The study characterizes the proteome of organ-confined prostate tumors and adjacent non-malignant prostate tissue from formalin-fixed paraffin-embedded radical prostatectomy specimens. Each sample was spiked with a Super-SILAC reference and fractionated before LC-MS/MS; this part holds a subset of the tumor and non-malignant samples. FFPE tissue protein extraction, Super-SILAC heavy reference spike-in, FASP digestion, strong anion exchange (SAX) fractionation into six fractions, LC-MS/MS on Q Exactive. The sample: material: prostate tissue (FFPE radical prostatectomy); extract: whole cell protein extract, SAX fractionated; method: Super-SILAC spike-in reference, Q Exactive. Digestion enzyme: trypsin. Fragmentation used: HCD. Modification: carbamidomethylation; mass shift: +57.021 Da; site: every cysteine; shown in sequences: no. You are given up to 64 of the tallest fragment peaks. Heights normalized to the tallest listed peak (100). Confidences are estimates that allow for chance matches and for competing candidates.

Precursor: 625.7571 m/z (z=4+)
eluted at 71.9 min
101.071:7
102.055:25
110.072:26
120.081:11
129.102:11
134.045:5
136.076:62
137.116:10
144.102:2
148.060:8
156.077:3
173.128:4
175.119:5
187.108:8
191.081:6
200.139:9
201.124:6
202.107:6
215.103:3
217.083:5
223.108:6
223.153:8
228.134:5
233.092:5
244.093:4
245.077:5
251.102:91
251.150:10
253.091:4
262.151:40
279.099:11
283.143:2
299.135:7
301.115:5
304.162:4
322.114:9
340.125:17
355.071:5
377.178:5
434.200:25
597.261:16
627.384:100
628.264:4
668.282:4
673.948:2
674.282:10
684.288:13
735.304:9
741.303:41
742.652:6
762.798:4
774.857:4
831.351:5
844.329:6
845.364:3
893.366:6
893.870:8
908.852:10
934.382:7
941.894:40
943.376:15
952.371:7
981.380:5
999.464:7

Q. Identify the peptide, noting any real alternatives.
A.
1) DYSDHPSGGSYRDSYESYGN(+0.98)SR 99%

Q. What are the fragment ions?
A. 175.119 (y1 +R) | 262.151 (y2 +S) | 377.178 (y3 +N(+0.98)) | 434.200 (y4 +G) | 597.261 (y5 +Y) | 299.135 (y5(2+)) | 684.288 (y6 +S) | 893.366 (y16(2+)) | 941.894 (y17(2+) +P) | 628.264 (y17(3+)) | 673.948 (y18(3+) +H) | 741.303 (y20(3+) +SD) | 279.099 (b2 +DY) | 762.798 (b14(2+)) | 844.329 (b15(2+) +Y) | 908.852 (b16(2+) +E) | 952.371 (b17(2+) +S) | 943.376 (b17-18(2+)) | 251.102 (a2) | 217.083 (internal ES) | 253.091 (internal DH) | 322.114 (internal SDH-18) | 340.125 (internal SDH) | 102.055 (imm E) | 110.072 (imm H) | 136.076 (imm Y) | 893.870 (y16(2+)+i)